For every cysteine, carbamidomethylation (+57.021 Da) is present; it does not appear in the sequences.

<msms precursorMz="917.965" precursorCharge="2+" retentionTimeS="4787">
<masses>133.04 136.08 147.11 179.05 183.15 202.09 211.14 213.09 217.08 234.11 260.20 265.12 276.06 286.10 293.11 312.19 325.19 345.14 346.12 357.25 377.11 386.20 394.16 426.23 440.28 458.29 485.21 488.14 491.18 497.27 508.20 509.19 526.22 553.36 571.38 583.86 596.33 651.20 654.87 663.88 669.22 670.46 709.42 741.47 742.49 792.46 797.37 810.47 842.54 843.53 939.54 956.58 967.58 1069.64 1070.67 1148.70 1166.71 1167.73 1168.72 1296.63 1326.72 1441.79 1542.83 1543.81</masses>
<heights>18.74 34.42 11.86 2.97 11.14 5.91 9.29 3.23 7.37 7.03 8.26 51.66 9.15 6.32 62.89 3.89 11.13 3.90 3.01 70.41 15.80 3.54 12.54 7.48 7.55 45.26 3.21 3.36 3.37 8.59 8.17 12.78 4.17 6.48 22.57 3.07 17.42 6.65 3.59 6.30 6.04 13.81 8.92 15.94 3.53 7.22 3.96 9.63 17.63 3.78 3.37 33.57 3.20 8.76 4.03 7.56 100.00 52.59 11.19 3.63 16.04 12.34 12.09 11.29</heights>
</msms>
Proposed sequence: YETDCPLNTAVITPLK
Estimated confidence: almost certain, 99%
Modifications: only the fixed ones
Calculated mass: 1833.9183 Da
Share of listed intensity explained: 78%
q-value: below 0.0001
Protein match: Eukaryotic translation initiation factor 3 subunit I (TIF34, P40217)
Residues: 234-249
Measured neutral mass: 1833.915 Da
Residues the ladder does not order: Y1-E2, T9-A10
Assigned peaks: imm C(cam) (133.04); imm Y (136.08); y1+ (147.11); internal PL-CO (183.15); internal PL (211.14); internal TD (217.08); y2+ (260.20); a2+ (265.12); internal DC (276.06); b2+ (293.11); internal ITP (312.19); internal PLN (325.19); internal ETD (346.12); y3+ (357.25); internal TDC (377.11); internal NTAV (386.20); b3+ (394.16); internal PLNT (426.23); y4-H2O+ (440.28); y4+ (458.29); b4-H2O+ (491.18); internal PLNTA (497.27); b4+ (509.19); y5-H2O+ (553.36); y5+ (571.38); y11++ (583.86); b5-H2O+ (651.20); y12-H2O++ (654.87); y12++ (663.88); b5+ (669.22); y6+ (670.46); y8+ (842.54); y9-NH3+ (939.54); y9+ (956.58); y10+ (1069.64); y11-H2O+ (1148.70); y11+ (1166.71); y12+ (1326.72); y13+ (1441.79); y14+ (1542.83)

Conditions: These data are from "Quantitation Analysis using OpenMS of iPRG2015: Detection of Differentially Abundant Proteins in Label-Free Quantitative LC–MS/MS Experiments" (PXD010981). The sample originates from Saccharomyces cerevisiae. Benchmark study testing how statistical analysis affects the detection of differentially abundant proteins in label-free LC-MS/MS. Four samples with a constant yeast tryptic digest background were spiked with six proteins at different known amounts, and each sample was analysed in three acquisitions. This project holds the OpenMS analysis exported to mzTab. Sample details: strain: S288c (ATCC 204508); material: tryptic digest of whole cells with spiked-in protein digests; spike-in mixture: sample 1. Digest: trypsin. Acquisition details: instrument Q Exactive, fragmentation HCD.